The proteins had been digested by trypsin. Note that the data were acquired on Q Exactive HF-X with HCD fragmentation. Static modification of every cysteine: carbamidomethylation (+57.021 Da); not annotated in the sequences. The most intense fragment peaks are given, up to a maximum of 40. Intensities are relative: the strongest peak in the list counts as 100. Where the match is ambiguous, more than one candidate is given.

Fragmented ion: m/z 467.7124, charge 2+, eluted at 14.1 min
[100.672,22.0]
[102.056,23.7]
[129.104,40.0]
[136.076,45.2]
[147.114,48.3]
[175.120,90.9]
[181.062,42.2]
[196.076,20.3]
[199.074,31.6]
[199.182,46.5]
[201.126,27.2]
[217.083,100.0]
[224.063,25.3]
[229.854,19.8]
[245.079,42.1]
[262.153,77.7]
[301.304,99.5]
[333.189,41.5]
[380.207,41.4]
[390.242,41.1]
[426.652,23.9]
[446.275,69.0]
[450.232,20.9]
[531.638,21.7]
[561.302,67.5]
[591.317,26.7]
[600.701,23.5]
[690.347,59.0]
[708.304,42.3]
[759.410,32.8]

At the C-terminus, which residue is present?
Arginine (R)

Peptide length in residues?
Its length is 8 residues.

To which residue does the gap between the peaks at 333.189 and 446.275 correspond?
Taking the difference yields 113.086, in agreement with leucine or isoleucine (L/I), residue mass 113.084.

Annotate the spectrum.
175.120 -> y1, 262.153 -> y2, 333.189 -> y3, 446.275 -> y4, 561.302 -> y5, 690.347 -> y6, 245.079 -> b2, 217.083 -> a2, 102.056 -> Imm-E

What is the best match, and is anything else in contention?
DEEDIASR (99%)

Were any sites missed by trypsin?
No missed sites.